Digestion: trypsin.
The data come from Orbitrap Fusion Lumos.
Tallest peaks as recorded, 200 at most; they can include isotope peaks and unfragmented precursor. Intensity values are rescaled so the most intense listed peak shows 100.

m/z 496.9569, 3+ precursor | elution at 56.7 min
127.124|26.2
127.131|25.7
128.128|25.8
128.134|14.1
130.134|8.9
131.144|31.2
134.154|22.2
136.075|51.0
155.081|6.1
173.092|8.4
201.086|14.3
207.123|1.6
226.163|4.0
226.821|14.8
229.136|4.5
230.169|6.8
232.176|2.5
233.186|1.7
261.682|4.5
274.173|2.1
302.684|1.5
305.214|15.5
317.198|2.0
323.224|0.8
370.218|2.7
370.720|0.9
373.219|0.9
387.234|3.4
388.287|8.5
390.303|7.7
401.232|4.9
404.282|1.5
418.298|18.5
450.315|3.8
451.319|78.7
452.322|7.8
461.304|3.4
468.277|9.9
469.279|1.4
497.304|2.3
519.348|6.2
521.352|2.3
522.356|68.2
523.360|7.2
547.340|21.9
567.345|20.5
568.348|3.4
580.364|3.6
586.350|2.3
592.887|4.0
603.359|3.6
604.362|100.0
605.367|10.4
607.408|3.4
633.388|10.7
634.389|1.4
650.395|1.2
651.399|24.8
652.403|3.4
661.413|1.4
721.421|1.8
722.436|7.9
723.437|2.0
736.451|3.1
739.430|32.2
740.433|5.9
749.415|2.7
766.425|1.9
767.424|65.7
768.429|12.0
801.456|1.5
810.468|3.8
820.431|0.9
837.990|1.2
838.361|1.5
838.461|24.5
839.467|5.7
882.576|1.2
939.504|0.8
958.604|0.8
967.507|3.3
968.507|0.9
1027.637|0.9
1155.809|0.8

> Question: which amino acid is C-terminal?
That is lysine (K).

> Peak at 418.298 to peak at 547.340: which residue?
Taking the difference yields 129.042, in agreement with glutamate (E), residue mass 129.043.

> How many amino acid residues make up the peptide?
8 residues in total.

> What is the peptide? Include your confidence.
(tmtpro)-LEGYAEAK(tmtpro)
Estimated confidence: 0.99

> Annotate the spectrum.
- 604.362: b_3+
- 451.319: y_1+
- 522.356: y_2+
- 767.424: b_4+
- 136.075: immonium Y
- 739.430: a_4+
- 131.144: reporter
- 127.124: reporter
- 128.128: reporter
- 127.131: reporter
- 651.399: y_3+
- 838.461: b_5+
- 134.154: reporter
- 547.340: b_2+
- 418.298: b_1+
- 305.214: intact tag
- 201.086: int AE
- 128.134: reporter
- 768.429: b_4+ isotope
- 633.388: y_3-H2O+
- 605.367: b_3+ isotope
- 130.134: reporter
- 173.092: int AE-CO
- 722.436: y_4+
- 452.322: y_1+ isotope
- 390.303: a_1+
- 523.360: y_2+ isotope
- 519.348: a_2+
- 740.433: a_4+ isotope
- 839.467: b_5+ isotope
- 261.682: y_2++
- 226.163: y_1++
- 810.468: a_5+
- 652.403: y_3+ isotope
- 967.507: b_6+
- 749.415: b_4-H2O+
- 586.350: b_3-H2O+
- 317.198: y_3-H2O++
- 723.437: y_4+ isotope
- 634.389: y_3-H2O+ isotope
- 968.507: b_6+ isotope
- 939.504: a_6+